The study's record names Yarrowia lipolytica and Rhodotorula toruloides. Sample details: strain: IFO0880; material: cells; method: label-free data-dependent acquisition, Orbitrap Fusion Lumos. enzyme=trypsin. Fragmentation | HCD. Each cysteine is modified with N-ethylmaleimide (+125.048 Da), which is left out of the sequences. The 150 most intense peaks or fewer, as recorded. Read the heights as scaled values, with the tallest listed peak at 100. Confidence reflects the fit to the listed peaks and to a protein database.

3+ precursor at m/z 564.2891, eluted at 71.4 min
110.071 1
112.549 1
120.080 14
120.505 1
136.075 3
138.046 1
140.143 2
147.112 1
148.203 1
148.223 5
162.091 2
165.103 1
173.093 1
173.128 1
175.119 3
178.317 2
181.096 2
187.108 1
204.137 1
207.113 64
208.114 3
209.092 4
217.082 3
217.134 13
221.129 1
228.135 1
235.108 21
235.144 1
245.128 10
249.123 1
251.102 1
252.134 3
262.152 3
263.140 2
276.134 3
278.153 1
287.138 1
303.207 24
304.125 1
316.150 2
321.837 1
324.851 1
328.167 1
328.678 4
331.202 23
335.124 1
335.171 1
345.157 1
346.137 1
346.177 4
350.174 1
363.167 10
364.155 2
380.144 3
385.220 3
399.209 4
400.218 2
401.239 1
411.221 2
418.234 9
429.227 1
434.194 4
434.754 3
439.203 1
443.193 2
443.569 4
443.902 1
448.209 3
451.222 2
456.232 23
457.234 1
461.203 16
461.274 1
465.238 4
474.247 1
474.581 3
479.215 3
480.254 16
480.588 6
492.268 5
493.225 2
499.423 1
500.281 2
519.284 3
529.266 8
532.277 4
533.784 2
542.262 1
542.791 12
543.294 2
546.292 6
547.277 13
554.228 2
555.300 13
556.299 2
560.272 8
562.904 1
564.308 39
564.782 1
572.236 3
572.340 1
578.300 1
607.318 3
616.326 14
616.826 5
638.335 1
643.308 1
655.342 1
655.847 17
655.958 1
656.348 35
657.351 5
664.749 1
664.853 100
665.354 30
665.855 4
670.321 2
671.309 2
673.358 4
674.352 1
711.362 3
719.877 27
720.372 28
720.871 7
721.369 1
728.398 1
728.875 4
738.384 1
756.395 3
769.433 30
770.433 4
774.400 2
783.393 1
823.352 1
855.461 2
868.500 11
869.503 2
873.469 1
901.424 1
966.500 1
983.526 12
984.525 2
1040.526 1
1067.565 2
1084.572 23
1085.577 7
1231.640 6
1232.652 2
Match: SFQPFTDVLTVGHSR
Conf.: 99%
PTMs: none | Theoretical neutral mass: 1689.8475 Da | Mass error: -1.2 ppm | Explained intensity: 70% | Backbone bonds with an ion: 13 of 14 | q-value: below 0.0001 | Measured neutral mass: 1689.845 Da
Assigned peaks:
mz,ion
110.071,imm(H)
120.080,imm(F)
175.119,y1
207.113,a2
208.114,a2 iso1
217.082,internal TD
217.134,internal PF-CO
221.129,internal FT-CO
235.108,b2
245.128,internal PF
249.123,internal FT
262.152,y2
276.134,internal FQ
278.153,y5²⁺
316.150,internal TDV
328.167,internal PFT-H2O
328.678,y6²⁺
335.171,a3
345.157,b3-H2O
346.137,b3-NH3
346.177,internal PFT
363.167,b3
385.220,y7²⁺
399.209,y3
434.754,y8²⁺
439.203,y4-NH3
443.193,b4-NH3
443.569,y12³⁺
443.902,y12³⁺ iso1
456.232,y4
457.234,y4 iso1
461.203,internal PFTD
492.268,y9²⁺
533.784,y10-H2O²⁺
542.791,y10²⁺
543.294,y10²⁺ iso1
555.300,y5
556.299,y5 iso1
560.272,internal PFTDV
607.318,y11-H2O²⁺
616.326,y11²⁺
616.826,y11²⁺ iso1
638.335,y6-H2O
655.847,y12-H2O²⁺
656.348,y6
657.351,y6 iso1
664.853,y12²⁺
665.354,y12²⁺ iso1
665.855,y12²⁺ iso2
673.358,internal PFTDVL
719.877,y13-H2O²⁺
720.372,y13-NH3²⁺
720.871,y13-NH3²⁺ iso1
721.369,y13-NH3²⁺ iso2
728.875,y13²⁺
769.433,y7
770.433,y7 iso1
868.500,y8
869.503,y8 iso1
966.500,y9-NH3
983.526,y9
984.525,y9 iso1
1084.572,y10
1085.577,y10 iso1
1231.640,y11
1232.652,y11 iso1